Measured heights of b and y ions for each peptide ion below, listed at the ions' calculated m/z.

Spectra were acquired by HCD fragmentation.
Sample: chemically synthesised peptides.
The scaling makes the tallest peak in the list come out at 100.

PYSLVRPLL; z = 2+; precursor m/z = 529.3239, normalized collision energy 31
132.102 2 y1
261.123 16 b2
342.239 3 y3
348.155 8 b3
461.239 2 b4
463.777 1 b8^2
498.340 6 y4
597.408 14 y5
710.492 13 y6
716.409 3 b6
797.524 100 y7
960.588 51 y8

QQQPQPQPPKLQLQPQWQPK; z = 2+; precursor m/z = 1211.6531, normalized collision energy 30
244.166 50 y2
257.124 28 b2
372.224 22 y3
385.183 50 b3
482.236 22 b4
558.303 17 y4
610.294 22 b5
707.347 11 b6
783.415 100 y6
794.454 22 y13^2
835.406 33 b7
907.010 33 y15^2
911.473 17 y7
1019.565 22 y17^2
1024.557 11 y8
1265.700 11 y10
1587.901 56 y13
1639.891 22 b14
1813.012 11 y15

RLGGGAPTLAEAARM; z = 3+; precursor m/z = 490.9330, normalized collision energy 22
150.058 8 y1
289.142 3 y5^2
305.177 9 b7^2
306.159 7 y2
324.660 16 y6^2
355.701 20 b8^2
377.197 29 y3
381.202 13 y7^2
412.243 32 b9^2
441.257 5 b5
447.761 40 b10^2
448.234 59 y4
480.253 27 y9^2
512.294 73 b6
547.801 6 b12^2
577.276 91 y5
583.320 1 b13^2
648.313 100 y6
661.370 14 b14^2
710.394 57 b8
761.397 17 y7
823.478 28 b9
862.445 6 y8
894.516 7 b10
959.498 1 y9

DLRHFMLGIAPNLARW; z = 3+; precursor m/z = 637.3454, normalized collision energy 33
205.097 2 y1
261.643 2 b4^2
335.177 32 b5^2
361.198 3 y2
378.711 53 y6^2
385.219 4 b3
400.697 31 b6^2
414.230 9 y7^2
432.235 9 y3
457.239 18 b7^2
485.750 100 b8^2
522.278 15 b4
542.292 15 b9^2
545.319 9 y4
577.811 8 b10^2
659.362 15 y5
669.347 12 b5
756.415 81 y6
800.387 12 b6
827.452 25 y7
913.471 3 b7
940.536 4 y8
970.493 22 b8
997.558 11 y9
1083.577 5 b9
1110.642 4 y10
1154.614 5 b10

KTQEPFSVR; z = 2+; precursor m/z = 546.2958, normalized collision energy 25
175.119 8 y1
230.150 12 b2
274.187 2 y2
303.174 3 y5^2
358.208 5 b3
361.219 3 y3
431.725 2 y7^2
482.248 8 y8^2
487.251 15 b4
508.288 2 y4
605.341 64 y5
731.372 1 b6
734.383 30 y6
818.404 2 b7
862.442 64 y7
917.473 7 b8
963.489 100 y8

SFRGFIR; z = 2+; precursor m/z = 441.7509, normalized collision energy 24
175.119 100 y1
235.108 18 b2
288.203 6 y2
298.153 1 b5^2
324.701 8 y5^2
354.695 2 b6^2
391.209 17 b3
398.235 6 y6^2
435.271 4 y3
448.230 2 b4
492.293 58 y4
595.299 27 b5
708.383 83 b6

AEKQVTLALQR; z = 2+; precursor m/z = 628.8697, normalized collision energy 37
175.119 30 y1
201.087 9 b2
303.178 7 y2
329.182 9 b3
416.262 9 y3
457.241 26 b4
487.299 27 y4
528.830 11 y9^2
556.309 4 b5
600.383 24 y5
701.430 92 y6
800.499 100 y7
928.557 79 y8
1056.652 13 y9

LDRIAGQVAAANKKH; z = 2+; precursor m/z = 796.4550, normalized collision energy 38
156.077 100 y1
229.118 2 b2
284.172 15 y2
377.714 3 b7^2
385.219 11 b3
412.267 4 y3
427.248 7 b8^2
462.767 5 b9^2
498.303 4 b4
526.310 2 y4
569.341 3 b5
597.347 1 y5
626.362 2 b6
654.873 1 b13^2
668.384 1 y6
682.399 2 y13^2
718.920 9 b14^2
754.421 13 b7
838.489 2 y8
853.489 10 b8
924.526 15 b9
995.563 14 b10
1023.569 1 y10
1066.600 12 b11
1094.607 1 y11
1180.643 19 b12
1308.738 24 b13
1436.833 15 b14

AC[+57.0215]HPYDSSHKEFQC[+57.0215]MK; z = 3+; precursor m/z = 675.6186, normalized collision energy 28
147.113 5 y1
232.075 9 b2
278.153 2 y2
369.134 30 b3
438.184 1 y3
485.728 3 y7^2
528.204 1 b9^2
554.257 5 y8^2
566.242 1 y4
592.251 8 b10^2
641.289 14 y10^2
656.772 2 b11^2
698.803 2 y11^2
713.311 7 y5
744.277 6 b6
780.334 7 y12^2
828.861 100 y13^2
842.354 11 y6
897.390 26 y14^2
970.448 7 y7